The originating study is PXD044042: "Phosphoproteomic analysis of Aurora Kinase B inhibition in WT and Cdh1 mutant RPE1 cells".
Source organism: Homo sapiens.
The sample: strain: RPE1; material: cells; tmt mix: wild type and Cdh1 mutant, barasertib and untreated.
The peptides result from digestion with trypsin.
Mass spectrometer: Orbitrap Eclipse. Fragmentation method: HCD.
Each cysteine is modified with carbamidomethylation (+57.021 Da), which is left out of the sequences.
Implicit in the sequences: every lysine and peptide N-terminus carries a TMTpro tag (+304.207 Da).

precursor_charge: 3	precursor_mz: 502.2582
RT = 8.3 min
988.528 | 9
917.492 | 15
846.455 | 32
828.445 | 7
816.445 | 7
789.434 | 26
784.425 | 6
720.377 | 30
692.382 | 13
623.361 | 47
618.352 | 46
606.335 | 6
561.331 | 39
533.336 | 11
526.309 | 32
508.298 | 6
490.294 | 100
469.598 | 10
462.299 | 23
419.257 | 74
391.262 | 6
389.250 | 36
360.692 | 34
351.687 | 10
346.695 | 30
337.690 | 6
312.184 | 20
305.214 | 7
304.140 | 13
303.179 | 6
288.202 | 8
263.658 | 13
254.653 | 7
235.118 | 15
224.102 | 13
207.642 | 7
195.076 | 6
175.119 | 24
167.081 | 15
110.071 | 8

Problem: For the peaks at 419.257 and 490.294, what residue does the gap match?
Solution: The step is 71.037; alanine (A) has residue mass 71.037 and matches it.

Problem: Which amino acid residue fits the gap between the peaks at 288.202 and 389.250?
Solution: Taking the difference yields 101.048, in agreement with threonine (T), residue mass 101.048.

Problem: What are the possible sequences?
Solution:
#1 NAAGPS[Phospho]PHTLR (prob. 99%)

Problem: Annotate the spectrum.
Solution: imm. H (110.07), y1 (175.12), internal PH (235.12), y4-18^2 (254.65), y4^2 (263.66), y2 (288.20), y5-18^2 (303.18), intact tag (305.21), y5^2 (312.18), y6-98^2 (346.70), y3 (389.25), a1 (391.26), b1 (419.26), a2 (462.30), parent-98^3 (469.60), b2 (490.29), y4-18 (508.30), y4 (526.31), a3 (533.34), b3 (561.33), y5-17 (606.34), b4 (618.35), y5 (623.36), y6-98 (692.38), b6-98 (784.43), y7-98 (789.43), y8-98 (846.46), y9-98 (917.49), y10-98 (988.53)